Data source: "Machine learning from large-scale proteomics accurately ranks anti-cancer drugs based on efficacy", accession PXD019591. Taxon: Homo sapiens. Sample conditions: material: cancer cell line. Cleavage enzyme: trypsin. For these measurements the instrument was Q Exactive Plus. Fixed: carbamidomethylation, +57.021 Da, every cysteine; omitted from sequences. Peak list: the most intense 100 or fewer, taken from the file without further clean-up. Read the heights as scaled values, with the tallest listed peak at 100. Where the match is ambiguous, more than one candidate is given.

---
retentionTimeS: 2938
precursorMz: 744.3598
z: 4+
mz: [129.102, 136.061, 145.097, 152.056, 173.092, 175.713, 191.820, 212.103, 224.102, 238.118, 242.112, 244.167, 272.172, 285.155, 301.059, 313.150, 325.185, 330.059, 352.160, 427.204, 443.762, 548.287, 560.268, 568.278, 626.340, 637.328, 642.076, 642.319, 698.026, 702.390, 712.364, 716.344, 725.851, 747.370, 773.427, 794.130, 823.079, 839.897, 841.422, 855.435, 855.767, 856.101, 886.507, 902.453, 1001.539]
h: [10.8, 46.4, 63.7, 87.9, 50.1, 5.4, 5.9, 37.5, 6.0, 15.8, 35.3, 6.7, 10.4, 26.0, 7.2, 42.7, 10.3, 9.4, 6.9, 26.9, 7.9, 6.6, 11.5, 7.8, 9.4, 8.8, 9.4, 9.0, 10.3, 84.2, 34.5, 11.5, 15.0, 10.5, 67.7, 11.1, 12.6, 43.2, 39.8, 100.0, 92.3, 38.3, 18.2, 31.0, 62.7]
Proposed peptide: TAS(+79.97)APNLAETEKETAEHLDLAGASSRPK
Estimated probability: 0.75
Other possibilities: TASAPNLAET(+79.97)EKETAEHLDLAGASSRPK, 0.10; anything else, 0.15
Source protein: Liprin-beta-1 (PPFIBP1, Q86W92)
Protein's organism: Homo sapiens
Precursor neutral mass: 2973.410 Da
Peaks accounted for (top candidate): 129.102 y1-H2O, 145.097 a2, 173.092 b2, 212.103 internal PN, 242.112 b3-H3PO4, 244.167 y2, 313.150 b4-H3PO4, 325.185 internal PNL, 443.762 y9^2, 626.340 y12^2, 637.328 b7-H3PO4, 702.390 y7, 747.370 y21^3, 773.427 y8, 823.079 y23^3, 841.422 y16^2, 855.435 y24^3, 855.767 y24^3+i, 856.101 y24^3+2i, 886.507 y9, 1001.539 y10